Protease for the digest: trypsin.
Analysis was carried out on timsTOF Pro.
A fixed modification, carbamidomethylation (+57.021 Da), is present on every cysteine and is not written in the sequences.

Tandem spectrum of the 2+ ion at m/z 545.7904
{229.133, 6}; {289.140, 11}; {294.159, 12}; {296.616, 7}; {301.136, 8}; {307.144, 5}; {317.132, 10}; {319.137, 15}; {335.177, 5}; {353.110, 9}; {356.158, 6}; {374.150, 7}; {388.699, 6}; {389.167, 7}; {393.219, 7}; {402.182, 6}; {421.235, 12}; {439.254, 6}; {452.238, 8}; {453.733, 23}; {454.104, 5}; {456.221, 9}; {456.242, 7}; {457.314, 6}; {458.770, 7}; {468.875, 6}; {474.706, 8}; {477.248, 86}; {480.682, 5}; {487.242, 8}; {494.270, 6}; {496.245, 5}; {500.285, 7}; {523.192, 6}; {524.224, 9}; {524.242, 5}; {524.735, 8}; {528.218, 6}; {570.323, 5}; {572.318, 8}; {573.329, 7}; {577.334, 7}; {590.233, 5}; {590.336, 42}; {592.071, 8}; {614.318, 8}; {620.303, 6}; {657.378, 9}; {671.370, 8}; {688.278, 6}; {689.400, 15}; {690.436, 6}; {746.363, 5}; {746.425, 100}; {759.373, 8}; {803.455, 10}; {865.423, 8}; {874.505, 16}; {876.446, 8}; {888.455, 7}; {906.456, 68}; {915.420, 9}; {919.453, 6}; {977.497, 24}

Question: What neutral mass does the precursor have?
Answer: 1089.566 Da, from (m/z − 1.00728) × 2.

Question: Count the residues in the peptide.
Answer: 10 residues in total.

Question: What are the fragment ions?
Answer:
307.144	y2+
402.182	b4+
453.733	y8++
477.248	y4+
590.336	y5+
689.400	y6+
746.425	y7+
906.456	y8+
977.497	y9+

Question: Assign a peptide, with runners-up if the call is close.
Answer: LACGVIGLCK
Estimated probability: 99%